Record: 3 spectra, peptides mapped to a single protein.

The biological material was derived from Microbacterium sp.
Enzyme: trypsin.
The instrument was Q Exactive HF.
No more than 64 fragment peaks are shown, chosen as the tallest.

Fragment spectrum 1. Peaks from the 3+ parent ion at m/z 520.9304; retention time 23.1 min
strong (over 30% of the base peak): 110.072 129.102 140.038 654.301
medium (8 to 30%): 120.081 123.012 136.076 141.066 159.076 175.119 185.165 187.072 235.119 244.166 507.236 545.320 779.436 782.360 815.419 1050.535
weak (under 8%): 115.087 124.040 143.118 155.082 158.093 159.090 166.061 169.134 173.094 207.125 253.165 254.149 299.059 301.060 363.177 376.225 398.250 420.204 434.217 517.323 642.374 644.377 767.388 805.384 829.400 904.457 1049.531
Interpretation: LRQFPHQFSGGMR - good
Matched peaks: 110.072 = Imm-H; 120.081 = Imm-F; 158.093 = y_1-NH3; 175.119 = y_1; 253.165 = b_2-NH3; 363.177 = y_3; 398.250 = b_3; 420.204 = y_4; 507.236 = y_5; 517.323 = a_4; 545.320 = b_4; 642.374 = b_5; 654.301 = y_6; 779.436 = b_6; 782.360 = y_7

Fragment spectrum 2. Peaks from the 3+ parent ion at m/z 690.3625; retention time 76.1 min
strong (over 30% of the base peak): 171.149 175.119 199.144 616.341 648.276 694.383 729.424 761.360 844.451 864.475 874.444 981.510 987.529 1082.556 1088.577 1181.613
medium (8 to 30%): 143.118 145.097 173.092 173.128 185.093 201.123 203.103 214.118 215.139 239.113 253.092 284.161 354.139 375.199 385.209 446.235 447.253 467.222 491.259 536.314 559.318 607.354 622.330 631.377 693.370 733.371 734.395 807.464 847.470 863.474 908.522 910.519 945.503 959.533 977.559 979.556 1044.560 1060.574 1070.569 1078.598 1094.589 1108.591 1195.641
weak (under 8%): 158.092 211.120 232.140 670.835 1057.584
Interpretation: DRGTSMLLITHDLGLAAER - firm
Matched peaks: 158.092 = y_1-NH3; 175.119 = y_1; 211.120 = internal TH-CO; 215.139 = internal IT; 239.113 = internal TH; 253.092 = internal HD; 354.139 = internal THD; 375.199 = y_3; 385.209 = internal LAAE; 446.235 = y_4; 467.222 = internal ITHD; 491.259 = y_9++; 559.318 = y_5; 616.341 = y_6; 648.276 = b_6; 670.835 = b_12++; 729.424 = y_7; 761.360 = b_7; 844.451 = y_8; 874.444 = b_8; 959.533 = a_9; 981.510 = y_9; 987.529 = b_9; 1060.574 = a_10; 1070.569 = b_10-H2O; 1082.556 = y_10; 1088.577 = b_10; 1195.641 = y_11
Probable second peptide in the scan: VVSDATLSAFTLR/2 at m/z 690.38, with 199.144 = b_2; 607.354 = y_5; 694.383 = y_6; 908.522 = y_8; 979.556 = y_9; 1094.589 = y_10; 1181.613 = y_11

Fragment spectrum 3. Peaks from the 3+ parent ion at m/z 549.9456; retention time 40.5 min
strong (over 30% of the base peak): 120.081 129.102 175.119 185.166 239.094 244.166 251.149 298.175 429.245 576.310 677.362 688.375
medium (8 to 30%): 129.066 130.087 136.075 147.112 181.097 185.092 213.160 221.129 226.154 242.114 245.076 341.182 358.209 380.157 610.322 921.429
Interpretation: IVEQGTVDETFANPK - firm
Matched peaks: 120.081 = Imm-F; 129.102 = y_1-H2O; 130.087 = y_1-NH3; 147.112 = y_1; 185.166 = a_2; 213.160 = b_2; 226.154 = y_2-H2O; 244.166 = y_2; 245.076 = internal DE; 341.182 = y_3-NH3; 358.209 = y_3; 429.245 = y_4; 576.310 = y_5; 610.322 = b_6-H2O; 677.362 = y_6; 921.429 = y_8

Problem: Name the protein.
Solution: ABC transporter ATP-binding protein (MLI01_17740, A0A4Y4B7W5, Microbacterium maritypicum).

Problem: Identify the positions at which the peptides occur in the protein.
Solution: LRQFPHQFSGGMR (153-165), DRGTSMLLITHDLGLAAER (208-226), IVEQGTVDETFANPK (519-533).

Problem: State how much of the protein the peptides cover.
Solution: Residue count: 47 covered of 554 total (8%).